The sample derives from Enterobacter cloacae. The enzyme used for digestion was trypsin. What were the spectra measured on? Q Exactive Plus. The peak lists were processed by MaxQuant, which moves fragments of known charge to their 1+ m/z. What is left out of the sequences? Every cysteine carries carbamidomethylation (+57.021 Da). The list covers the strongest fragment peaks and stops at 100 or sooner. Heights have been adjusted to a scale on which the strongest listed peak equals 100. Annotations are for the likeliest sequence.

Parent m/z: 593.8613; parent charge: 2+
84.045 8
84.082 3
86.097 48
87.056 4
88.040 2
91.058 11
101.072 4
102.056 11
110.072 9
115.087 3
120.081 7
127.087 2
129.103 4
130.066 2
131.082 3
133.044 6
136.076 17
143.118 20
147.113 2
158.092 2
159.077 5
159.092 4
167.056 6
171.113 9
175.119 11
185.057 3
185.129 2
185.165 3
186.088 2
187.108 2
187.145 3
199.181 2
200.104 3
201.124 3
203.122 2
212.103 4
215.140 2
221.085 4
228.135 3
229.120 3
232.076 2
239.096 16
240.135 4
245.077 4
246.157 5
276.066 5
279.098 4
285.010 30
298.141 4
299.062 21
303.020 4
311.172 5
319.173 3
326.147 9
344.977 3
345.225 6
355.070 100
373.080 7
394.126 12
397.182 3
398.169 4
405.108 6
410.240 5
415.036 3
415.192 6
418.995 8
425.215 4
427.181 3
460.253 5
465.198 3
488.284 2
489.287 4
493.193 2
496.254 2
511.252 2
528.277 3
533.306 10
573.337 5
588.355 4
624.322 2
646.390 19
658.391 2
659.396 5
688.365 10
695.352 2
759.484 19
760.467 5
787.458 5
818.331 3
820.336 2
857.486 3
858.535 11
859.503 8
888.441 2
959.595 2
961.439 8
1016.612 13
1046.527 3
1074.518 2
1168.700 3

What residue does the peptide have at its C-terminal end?
Arginine, R.

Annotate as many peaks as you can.
y1+ +R: 175.12
y3+ +GS: 319.17
y5+ +TL: 533.31
y6+ +I: 646.39
y8+ +VI: 858.54
y9+ +T: 959.60
y10+ +G: 1016.61
b2+ +GI: 171.11
b3+ +G: 228.14
y1-NH3+: 158.09
b4-H2O+: 311.17
b5-H2O+: 410.24
a2+: 143.12
Imm-L/I: 86.10

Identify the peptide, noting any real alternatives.
1. GIGTVIITLGSR (99%)

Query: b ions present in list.
b2 and b3.

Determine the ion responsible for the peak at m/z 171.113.
The ion observed at m/z 171.113 is b2+. It represents the first 2 residues (GI), charge 1+.

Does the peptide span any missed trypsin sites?
Missed sites: 0.